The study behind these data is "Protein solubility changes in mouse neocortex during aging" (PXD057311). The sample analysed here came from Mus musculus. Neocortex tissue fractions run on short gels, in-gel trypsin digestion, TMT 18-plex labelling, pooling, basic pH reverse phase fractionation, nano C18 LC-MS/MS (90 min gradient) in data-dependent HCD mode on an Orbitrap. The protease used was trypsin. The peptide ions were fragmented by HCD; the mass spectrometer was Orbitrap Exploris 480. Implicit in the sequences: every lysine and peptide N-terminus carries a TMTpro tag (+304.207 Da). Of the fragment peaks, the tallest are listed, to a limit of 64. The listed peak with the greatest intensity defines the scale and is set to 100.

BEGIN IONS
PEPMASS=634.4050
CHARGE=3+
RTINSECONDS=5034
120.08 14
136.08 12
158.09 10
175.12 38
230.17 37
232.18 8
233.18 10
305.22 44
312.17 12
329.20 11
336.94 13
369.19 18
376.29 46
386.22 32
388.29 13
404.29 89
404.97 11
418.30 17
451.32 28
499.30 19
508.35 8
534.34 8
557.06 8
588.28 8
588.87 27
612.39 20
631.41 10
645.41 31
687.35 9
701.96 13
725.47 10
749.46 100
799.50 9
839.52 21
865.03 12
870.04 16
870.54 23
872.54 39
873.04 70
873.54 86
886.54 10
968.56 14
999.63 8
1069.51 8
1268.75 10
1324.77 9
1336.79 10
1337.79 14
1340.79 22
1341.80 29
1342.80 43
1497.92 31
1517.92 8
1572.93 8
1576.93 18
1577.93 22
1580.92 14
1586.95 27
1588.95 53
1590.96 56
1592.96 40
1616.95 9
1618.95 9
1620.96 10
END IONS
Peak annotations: y1 = 175.12, y3 = 329.20, y4 = 386.22, y5 = 499.30, y6 = 612.39, y7 = 725.47, y8 = 839.52, y9 = 968.56, y11 = 1497.92, y11^2 = 749.46, b1 = 404.29, b5^2 = 588.87, b6^2 = 645.41, b7^2 = 701.96, y1-17 = 158.09, y3-17 = 312.17, y4-17 = 369.19, a1 = 376.29, internal PKENI = 886.54, internal PKENIL = 999.63, tag ion = 305.22
Plausible peptides:
1) VPKENILLGPGR (50%)
2) VPKENIILGPGR (50%)
Mass alone cannot separate the I and L versions.
Observed mass: 1900.193 Da